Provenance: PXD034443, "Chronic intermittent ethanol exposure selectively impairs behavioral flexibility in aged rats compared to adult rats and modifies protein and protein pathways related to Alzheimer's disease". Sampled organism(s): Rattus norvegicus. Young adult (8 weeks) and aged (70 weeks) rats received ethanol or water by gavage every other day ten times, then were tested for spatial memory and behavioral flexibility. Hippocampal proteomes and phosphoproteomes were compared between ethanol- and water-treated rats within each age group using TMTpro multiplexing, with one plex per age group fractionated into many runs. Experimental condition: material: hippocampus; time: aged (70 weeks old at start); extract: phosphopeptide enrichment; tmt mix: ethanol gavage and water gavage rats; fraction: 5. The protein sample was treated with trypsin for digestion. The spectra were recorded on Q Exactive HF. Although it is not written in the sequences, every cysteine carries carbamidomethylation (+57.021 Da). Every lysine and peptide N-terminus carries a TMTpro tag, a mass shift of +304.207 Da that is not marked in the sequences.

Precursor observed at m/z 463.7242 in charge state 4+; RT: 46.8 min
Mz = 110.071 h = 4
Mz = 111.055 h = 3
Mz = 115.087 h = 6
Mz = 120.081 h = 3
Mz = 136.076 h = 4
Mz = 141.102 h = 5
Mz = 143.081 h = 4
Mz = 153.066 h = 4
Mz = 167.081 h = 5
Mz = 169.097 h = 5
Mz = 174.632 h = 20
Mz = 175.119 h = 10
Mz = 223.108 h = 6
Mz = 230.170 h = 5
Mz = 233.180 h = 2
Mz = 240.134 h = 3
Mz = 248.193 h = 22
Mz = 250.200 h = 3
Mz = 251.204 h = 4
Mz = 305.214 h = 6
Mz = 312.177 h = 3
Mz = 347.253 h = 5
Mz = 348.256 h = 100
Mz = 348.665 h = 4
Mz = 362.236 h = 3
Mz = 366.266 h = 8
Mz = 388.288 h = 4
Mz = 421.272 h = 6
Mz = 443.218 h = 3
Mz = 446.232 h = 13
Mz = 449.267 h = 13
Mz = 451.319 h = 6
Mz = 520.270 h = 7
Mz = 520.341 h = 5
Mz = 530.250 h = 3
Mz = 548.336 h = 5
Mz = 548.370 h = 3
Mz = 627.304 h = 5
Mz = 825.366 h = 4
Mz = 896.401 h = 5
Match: GSVPAAAAES[Phospho]PSMHR, probability 99%
Modifications: phosphorylation on S10
Calculated monoisotopic mass: 1850.8671 Da
Precursor mass error: +0.3 ppm
Cleavages seen: 8 of 14
From protein: Piccolo (presynaptic cytomatrix protein) (Pclo, F1M7V4)
Taxon: Rattus norvegicus
Measured neutral mass: 1850.868 Da
Order taken from the database: P4-S10
Peaks accounted for:
Mz = 110.071 h = 4 id = immonium H
Mz = 111.055 h = 3 id = n/a
Mz = 115.087 h = 6 id = n/a
Mz = 120.081 h = 3 id = n/a
Mz = 136.076 h = 4 id = n/a
Mz = 141.102 h = 5 id = n/a
Mz = 143.081 h = 4 id = n/a
Mz = 153.066 h = 4 id = n/a
Mz = 167.081 h = 5 id = n/a
Mz = 169.097 h = 5 id = n/a
Mz = 174.632 h = 20 id = n/a
Mz = 175.119 h = 10 id = y1
Mz = 223.108 h = 6 id = n/a
Mz = 230.170 h = 5 id = n/a
Mz = 233.180 h = 2 id = n/a
Mz = 240.134 h = 3 id = internal PAA
Mz = 248.193 h = 22 id = n/a
Mz = 250.200 h = 3 id = n/a
Mz = 251.204 h = 4 id = n/a
Mz = 305.214 h = 6 id = tag ion
Mz = 312.177 h = 3 id = y2
Mz = 347.253 h = 5 id = n/a
Mz = 348.256 h = 100 id = n/a
Mz = 348.665 h = 4 id = y6-98^2
Mz = 362.236 h = 3 id = b1
Mz = 366.266 h = 8 id = n/a
Mz = 388.288 h = 4 id = n/a
Mz = 421.272 h = 6 id = a2
Mz = 443.218 h = 3 id = y3
Mz = 446.232 h = 13 id = n/a
Mz = 449.267 h = 13 id = b2
Mz = 451.319 h = 6 id = n/a
Mz = 520.270 h = 7 id = n/a
Mz = 520.341 h = 5 id = a3
Mz = 530.250 h = 3 id = y4
Mz = 548.336 h = 5 id = b3
Mz = 548.370 h = 3 id = n/a
Mz = 627.304 h = 5 id = y5
Mz = 825.366 h = 4 id = y7-98
Mz = 896.401 h = 5 id = y8-98